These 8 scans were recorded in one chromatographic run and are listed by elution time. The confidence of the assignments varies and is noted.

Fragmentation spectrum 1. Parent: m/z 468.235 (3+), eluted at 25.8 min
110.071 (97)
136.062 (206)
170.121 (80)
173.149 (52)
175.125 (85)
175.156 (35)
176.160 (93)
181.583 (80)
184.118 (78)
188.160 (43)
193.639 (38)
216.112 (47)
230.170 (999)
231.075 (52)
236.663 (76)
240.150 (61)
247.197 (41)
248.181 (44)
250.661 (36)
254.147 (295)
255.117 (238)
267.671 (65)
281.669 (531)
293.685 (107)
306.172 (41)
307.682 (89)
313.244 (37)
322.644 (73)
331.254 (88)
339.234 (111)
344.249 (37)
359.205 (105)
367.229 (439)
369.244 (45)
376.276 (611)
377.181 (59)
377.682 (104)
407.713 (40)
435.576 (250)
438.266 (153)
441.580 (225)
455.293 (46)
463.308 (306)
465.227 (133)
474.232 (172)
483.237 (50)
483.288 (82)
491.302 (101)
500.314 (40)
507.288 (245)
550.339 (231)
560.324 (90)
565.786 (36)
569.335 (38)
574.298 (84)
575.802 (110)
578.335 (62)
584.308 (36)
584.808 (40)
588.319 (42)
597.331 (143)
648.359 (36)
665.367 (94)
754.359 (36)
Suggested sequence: (tmt)-RNNMS(ph)DK(tmt) (prob. 99%)
Calculated mass: 1401.6841 Da
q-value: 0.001
Species: Plasmodium falciparum
Measured neutral mass: 1401.683 Da
Order not shown by the fragments: M4-S5
Ions assigned: [(376.28, "y1"), (491.30, "y2"), (193.64, "b1^2"), (500.31, "b2"), (250.66, "b2^2"), (307.68, "b3^2"), (560.32, "y3-98"), (483.29, "b2-17"), (597.33, "b3-17"), (407.71, "b5-98^2"), (465.23, "b6-98^2"), (435.58, "parent-98^3"), (230.17, "cleaved tag")]

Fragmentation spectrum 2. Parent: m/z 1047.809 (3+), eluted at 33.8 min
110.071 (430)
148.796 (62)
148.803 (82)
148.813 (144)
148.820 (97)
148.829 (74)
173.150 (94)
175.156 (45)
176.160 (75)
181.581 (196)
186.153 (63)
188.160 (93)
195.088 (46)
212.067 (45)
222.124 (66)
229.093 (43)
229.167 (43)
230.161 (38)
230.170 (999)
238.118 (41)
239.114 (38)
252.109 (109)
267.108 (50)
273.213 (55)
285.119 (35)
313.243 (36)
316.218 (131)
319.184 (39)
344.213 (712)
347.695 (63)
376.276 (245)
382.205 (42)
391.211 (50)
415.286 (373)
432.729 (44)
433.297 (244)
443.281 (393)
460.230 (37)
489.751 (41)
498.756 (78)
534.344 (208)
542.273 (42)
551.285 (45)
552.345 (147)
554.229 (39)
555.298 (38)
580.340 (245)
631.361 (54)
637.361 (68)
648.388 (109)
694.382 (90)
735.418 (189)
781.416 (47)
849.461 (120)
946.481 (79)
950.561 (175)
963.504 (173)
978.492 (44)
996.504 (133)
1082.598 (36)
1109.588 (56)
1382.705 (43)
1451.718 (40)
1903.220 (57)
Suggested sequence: (tmt)-NVHGGSTNLGTNNS(ph)T(ph)PTHNNSNTGK(tmt) (prob. 25%); alternatively (tmt)-NVHGGSTNLGT(ph)NNST(ph)PTHNNSNTGK(tmt) (prob. 20%); alternatively (tmt)-NVHGGSTNLGTNNST(ph)PT(ph)HNNSNTGK(tmt) (prob. 15%); alternatively (tmt)-NVHGGSTNLGT(ph)NNS(ph)TPTHNNSNTGK(tmt) (prob. 15%)
Positional isomers that this scan does not fully resolve.
Measured neutral mass: 3140.405 Da
Ions assigned, assuming the first: [(376.28, "y1"), (433.30, "y2"), (534.34, "y3"), (648.39, "y4"), (735.42, "y5"), (849.46, "y6"), (963.50, "y7"), (344.21, "b1"), (443.28, "b2"), (580.34, "b3"), (637.36, "b4"), (319.18, "b4^2"), (694.38, "b5"), (347.70, "b5^2"), (781.42, "b6"), (391.21, "b6^2"), (996.50, "b8"), (498.76, "b8^2"), (1109.59, "b9"), (555.30, "b9^2"), (631.36, "y4-17"), (946.48, "y7-17"), (542.27, "y8-17^2"), (382.21, "b6-18^2"), (432.73, "b7-18^2"), (978.49, "b8-18"), (489.75, "b8-18^2"), (316.22, "a1"), (415.29, "a2"), (552.35, "a3"), (195.09, "internal HG"), (229.09, "internal NN"), (239.11, "internal TH"), (252.11, "internal HN"), (110.07, "immonium H"), (230.17, "cleaved tag")]

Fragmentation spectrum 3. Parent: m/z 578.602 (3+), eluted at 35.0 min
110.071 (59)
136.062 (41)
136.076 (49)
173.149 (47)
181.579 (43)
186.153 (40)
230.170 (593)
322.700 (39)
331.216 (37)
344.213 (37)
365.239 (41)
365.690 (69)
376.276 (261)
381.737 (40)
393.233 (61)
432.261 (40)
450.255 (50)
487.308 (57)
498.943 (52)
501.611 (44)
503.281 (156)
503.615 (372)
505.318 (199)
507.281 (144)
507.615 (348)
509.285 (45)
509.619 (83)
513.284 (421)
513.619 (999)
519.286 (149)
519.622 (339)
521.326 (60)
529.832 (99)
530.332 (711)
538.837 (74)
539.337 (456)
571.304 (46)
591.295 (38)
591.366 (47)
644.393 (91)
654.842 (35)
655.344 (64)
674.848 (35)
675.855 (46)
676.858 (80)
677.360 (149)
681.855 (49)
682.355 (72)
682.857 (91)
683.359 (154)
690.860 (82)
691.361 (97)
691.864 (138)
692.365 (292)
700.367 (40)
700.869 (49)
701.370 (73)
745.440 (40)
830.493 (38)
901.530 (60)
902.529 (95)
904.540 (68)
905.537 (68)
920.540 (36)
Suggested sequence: (tmt)-YGS(ph)S(ph)STTREK(tmt) (prob. 40%); alternatively (tmt)-YGS(ph)SS(ph)TTREK(tmt) (prob. 35%); alternatively (tmt)-YGSS(ph)S(ph)TTREK(tmt) (prob. 10%)
Positional isomers that this scan does not fully resolve.
Species: Plasmodium falciparum
Measured neutral mass: 1732.784 Da
Ions assigned, assuming the first: [(376.28, "y1"), (505.32, "y2"), (331.22, "y3^2"), (381.74, "y4^2"), (432.26, "y5^2"), (393.23, "b1"), (450.26, "b2"), (487.31, "y2-18"), (644.39, "y3-17"), (322.70, "y3-17^2"), (745.44, "y4-17"), (365.24, "a1"), (136.08, "immonium Y"), (230.17, "cleaved tag")]

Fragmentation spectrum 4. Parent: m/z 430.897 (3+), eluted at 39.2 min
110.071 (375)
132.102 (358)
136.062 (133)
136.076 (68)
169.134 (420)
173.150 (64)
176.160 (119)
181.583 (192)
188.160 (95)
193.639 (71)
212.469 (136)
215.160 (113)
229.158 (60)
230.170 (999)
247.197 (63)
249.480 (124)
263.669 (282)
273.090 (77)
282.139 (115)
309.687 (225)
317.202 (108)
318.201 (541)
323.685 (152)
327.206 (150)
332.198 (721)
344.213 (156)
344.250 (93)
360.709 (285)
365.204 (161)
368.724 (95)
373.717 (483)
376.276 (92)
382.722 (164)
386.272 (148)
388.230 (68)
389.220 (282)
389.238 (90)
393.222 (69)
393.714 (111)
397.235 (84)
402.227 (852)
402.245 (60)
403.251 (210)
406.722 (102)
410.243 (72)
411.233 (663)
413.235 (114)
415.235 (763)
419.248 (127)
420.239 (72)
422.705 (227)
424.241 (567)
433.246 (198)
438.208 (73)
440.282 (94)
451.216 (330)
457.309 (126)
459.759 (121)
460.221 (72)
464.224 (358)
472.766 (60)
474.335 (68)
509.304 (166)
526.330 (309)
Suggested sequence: (tmt)-RAS(ph)HTTPVL (prob. 98%)
Calculated mass: 1289.6696 Da
Species: Plasmodium falciparum
Measured neutral mass: 1289.669 Da
Order not shown by the fragments: S3-V8
Ions assigned: [(132.10, "y1"), (386.27, "b1"), (193.64, "b1^2"), (457.31, "b2"), (229.16, "b2^2"), (440.28, "b2-17"), (526.33, "b3-98"), (263.67, "b3-98^2"), (332.20, "b4-98^2"), (382.72, "b5-98^2"), (422.71, "b5-18^2"), (433.25, "b6-98^2"), (110.07, "immonium H"), (230.17, "cleaved tag")]

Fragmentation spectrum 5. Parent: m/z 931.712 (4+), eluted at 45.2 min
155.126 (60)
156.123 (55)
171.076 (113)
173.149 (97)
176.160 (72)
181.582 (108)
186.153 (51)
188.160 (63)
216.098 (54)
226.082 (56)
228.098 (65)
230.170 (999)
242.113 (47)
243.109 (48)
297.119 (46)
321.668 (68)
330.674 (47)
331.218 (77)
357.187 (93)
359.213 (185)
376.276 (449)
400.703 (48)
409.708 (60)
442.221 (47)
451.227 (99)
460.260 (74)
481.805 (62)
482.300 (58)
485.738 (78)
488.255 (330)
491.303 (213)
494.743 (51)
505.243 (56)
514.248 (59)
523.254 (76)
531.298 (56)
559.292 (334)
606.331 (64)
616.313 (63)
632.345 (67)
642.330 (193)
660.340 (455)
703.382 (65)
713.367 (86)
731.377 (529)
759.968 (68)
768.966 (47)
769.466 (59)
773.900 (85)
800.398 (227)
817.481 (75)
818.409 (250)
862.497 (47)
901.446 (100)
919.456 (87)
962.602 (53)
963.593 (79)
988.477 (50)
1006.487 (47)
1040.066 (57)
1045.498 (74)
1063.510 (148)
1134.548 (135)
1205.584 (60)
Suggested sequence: (tmt)-EEATASTSGAANQT(ph)TGTDADK(tmt)TDK(tmt)NDK(tmt) (prob. 35%); alternatively (tmt)-EEATASTSGAANQTT(ph)GTDADK(tmt)TDK(tmt)NDK(tmt) (prob. 35%); alternatively (tmt)-EEATASTSGAANQTTGT(ph)DADK(tmt)TDK(tmt)NDK(tmt) (prob. 25%); alternatively (tmt)-EEATASTSGAANQTTGTDADK(tmt)T(ph)DK(tmt)NDK(tmt) (prob. 5%)
Positional isomers that this scan does not fully resolve.
Species: Plasmodium falciparum
Measured neutral mass: 3722.819 Da
Ions assigned, assuming the first: [(376.28, "y1"), (491.30, "y2"), (962.60, "y4"), (481.81, "y4^2"), (359.21, "b1"), (488.26, "b2"), (559.29, "b3"), (660.34, "b4"), (731.38, "b5"), (818.41, "b6"), (919.46, "b7"), (1006.49, "b8"), (1063.51, "b9"), (1134.55, "b10"), (1205.58, "b11"), (1040.07, "y13-17^2"), (642.33, "b4-18"), (713.37, "b5-18"), (800.40, "b6-18"), (901.45, "b7-18"), (988.48, "b8-18"), (1045.50, "b9-18"), (331.22, "a1"), (460.26, "a2"), (531.30, "a3"), (632.35, "a4"), (703.38, "a5"), (216.10, "internal SGA"), (243.11, "internal NQ"), (230.17, "cleaved tag")]

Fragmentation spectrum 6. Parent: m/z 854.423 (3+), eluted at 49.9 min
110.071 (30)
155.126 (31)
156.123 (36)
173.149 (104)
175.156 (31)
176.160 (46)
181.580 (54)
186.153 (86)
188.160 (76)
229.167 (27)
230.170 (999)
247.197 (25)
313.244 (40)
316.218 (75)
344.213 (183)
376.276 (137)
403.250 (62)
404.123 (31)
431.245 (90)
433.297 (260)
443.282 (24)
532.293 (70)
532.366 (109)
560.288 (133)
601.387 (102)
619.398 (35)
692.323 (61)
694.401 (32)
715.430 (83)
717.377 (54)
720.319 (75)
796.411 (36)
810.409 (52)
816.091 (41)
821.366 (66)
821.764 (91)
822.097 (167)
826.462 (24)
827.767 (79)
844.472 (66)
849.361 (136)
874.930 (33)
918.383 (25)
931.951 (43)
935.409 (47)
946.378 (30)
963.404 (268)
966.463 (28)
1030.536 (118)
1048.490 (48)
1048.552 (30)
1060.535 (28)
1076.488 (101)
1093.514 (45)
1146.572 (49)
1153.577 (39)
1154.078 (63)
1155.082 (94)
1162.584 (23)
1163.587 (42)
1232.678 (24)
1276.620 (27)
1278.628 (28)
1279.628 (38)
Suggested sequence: (tmt)-NSEC(cam)ENIK(tmt)GEENS(ph)VGK(tmt) (prob. 99%)
Calculated mass: 2560.2449 Da
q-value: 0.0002
Species: Plasmodium falciparum
Measured neutral mass: 2560.247 Da
Order not shown by the fragments: G9-E10
Ions assigned: [(376.28, "y1"), (433.30, "y2"), (532.37, "y3"), (344.21, "b1"), (431.25, "b2"), (560.29, "b3"), (720.32, "b4"), (849.36, "b5"), (963.40, "b6"), (1076.49, "b7"), (717.38, "b8^2"), (810.41, "b10^2"), (874.93, "b11^2"), (931.95, "b12^2"), (601.39, "y4-98"), (715.43, "y5-98"), (844.47, "y6-98"), (1030.54, "y8-98"), (694.40, "y9-98^2"), (1060.54, "y15-98^2"), (946.38, "b6-17"), (966.46, "b13-98^2"), (316.22, "a1"), (403.25, "a2"), (532.29, "a3"), (692.32, "a4"), (821.37, "a5"), (935.41, "a6"), (1048.49, "a7"), (821.76, "parent-98^3"), (404.12, "internal C(cam)EN"), (230.17, "cleaved tag"), (822.10, "parent-98^3+i")]

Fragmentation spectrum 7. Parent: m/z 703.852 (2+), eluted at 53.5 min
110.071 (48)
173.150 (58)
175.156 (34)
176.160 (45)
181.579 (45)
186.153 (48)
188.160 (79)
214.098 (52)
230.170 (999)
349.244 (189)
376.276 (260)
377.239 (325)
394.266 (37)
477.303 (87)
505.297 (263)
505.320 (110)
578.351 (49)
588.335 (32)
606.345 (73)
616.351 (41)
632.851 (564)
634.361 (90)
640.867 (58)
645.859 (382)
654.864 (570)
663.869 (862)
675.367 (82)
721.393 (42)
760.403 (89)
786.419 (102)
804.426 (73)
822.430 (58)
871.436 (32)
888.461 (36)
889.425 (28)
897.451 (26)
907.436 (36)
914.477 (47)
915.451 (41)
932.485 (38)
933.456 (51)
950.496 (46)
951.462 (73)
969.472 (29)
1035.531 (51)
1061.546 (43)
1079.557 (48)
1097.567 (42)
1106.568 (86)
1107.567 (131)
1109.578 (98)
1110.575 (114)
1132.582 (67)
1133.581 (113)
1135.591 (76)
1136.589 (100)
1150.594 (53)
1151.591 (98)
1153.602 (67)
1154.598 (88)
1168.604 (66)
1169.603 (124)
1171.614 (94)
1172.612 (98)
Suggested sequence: (tmt)-FQTS(ph)EEK(tmt) (prob. 50%); alternatively (tmt)-FQT(ph)SEEK(tmt) (prob. 45%)
Positional isomers that this scan does not fully resolve.
Species: Plasmodium falciparum
Measured neutral mass: 1405.689 Da
Ions assigned, assuming the first: [(376.28, "y1"), (505.32, "y2"), (634.36, "y3"), (377.24, "b1"), (505.30, "b2"), (606.35, "b3"), (616.35, "y3-18"), (804.43, "y5-98"), (932.49, "y6-98"), (588.34, "b3-18"), (675.37, "b4-98"), (933.46, "b6-98"), (349.24, "a1"), (477.30, "a2"), (578.35, "a3"), (654.86, "parent-98^2"), (230.17, "cleaved tag")]

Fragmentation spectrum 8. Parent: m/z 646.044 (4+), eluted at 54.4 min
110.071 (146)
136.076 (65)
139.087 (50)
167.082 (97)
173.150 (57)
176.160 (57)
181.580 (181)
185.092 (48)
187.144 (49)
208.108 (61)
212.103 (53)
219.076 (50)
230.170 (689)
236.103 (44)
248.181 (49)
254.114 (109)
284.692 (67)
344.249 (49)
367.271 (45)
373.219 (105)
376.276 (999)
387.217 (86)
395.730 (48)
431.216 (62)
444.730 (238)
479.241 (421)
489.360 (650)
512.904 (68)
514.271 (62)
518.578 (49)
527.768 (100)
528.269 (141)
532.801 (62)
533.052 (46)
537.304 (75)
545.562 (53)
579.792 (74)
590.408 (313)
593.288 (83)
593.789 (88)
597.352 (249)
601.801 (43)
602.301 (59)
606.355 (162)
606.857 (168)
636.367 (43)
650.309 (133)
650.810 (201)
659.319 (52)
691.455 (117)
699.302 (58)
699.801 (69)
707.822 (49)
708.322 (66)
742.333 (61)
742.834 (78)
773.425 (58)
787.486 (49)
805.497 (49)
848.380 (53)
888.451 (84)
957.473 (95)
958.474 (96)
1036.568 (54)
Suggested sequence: (tmt)-RSYHDS(ph)PMNDS(ph)PNTTLK(tmt) (prob. 99%)
Calculated mass: 2580.1487 Da
Species: Plasmodium falciparum
Measured neutral mass: 2580.147 Da
Order not shown by the fragments: R1-Y3, S6-N9, D10-P12
Ions assigned: [(376.28, "y1"), (489.36, "y2"), (590.41, "y3"), (691.46, "y4"), (805.50, "y5"), (636.37, "b3"), (773.43, "b4"), (387.22, "b4^2"), (888.45, "b5"), (444.73, "b5^2"), (699.30, "b9^2"), (787.49, "y5-18"), (957.47, "b6-98"), (479.24, "b6-98^2"), (527.77, "b7-98^2"), (593.29, "b8-98^2"), (650.31, "b9-98^2"), (707.82, "b10-98^2"), (212.10, "internal PN"), (110.07, "immonium H"), (136.08, "immonium Y"), (230.17, "cleaved tag"), (593.79, "b8-98^2+i"), (650.81, "b9-98^2+i"), (699.80, "b9^2+i"), (708.32, "b10-98^2+i"), (958.47, "b6-98+i")]

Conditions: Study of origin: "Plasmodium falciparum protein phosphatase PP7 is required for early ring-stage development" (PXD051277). Organism: Plasmodium falciparum 3D7. Sample conditions: strain: 3D7 DiCre PP7-HA:loxP; material: schizonts (saponin-lysed parasite pellet); medium: RPMI 1640 with Albumax II in human erythrocytes; extract: SMOAC phosphopeptide enrichment, basic reversed-phase fractionation; tmt channels: vehicle (DMSO) vs rapamycin-induced PP7 disruption, 5 each; fraction: fraction 4. Protease used: trypsin. MS2 spectra: HCD, acquired on Orbitrap Eclipse.